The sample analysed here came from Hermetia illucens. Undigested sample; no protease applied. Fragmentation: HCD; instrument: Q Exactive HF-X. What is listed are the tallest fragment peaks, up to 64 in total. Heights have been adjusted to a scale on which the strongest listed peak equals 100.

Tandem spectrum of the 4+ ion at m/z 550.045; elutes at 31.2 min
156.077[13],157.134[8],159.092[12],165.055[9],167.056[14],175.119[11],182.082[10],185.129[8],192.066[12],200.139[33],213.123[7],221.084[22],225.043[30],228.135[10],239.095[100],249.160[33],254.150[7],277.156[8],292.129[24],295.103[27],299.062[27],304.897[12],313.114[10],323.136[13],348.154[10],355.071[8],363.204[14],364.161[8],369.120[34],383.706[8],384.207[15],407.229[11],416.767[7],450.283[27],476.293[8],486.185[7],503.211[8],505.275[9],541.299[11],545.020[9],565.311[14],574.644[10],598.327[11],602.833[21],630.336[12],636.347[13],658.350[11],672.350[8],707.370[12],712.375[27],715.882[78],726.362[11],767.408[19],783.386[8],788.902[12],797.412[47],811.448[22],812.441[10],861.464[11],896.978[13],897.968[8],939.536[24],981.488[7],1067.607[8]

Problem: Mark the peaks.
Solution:
ion	m/z
y1	175.12
y3	450.28
y4	565.31
y5	712.38
y6	811.45
y7	939.54
y8	1067.61
y9(2+)	602.83
y11(2+)	715.88
y12(2+)	797.41
y13(2+)	861.46
y13(3+)	574.64
y14(2+)	896.98
y14(3+)	598.33
b3	292.13
b7	767.41
b7(2+)	384.21
y10-H2O(2+)	658.35
y11-NH3(2+)	707.37
y12-NH3(2+)	788.90
internal-AKY	363.20
internal-PEH	364.16

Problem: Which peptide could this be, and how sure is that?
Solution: GAYLAKYPEHQKVFDKFR
Estimated confidence: 0.99
Could also be: none found

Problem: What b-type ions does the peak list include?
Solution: b3 and b7.

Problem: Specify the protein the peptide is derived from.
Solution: Globin domain-containing protein (HERILL_LOCUS1566, A0A7R8UCL1), residues 31 to 48.

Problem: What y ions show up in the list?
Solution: y1, y3, y4, y5, y6, y7, y8, y9, y11, y12, y13 and y14.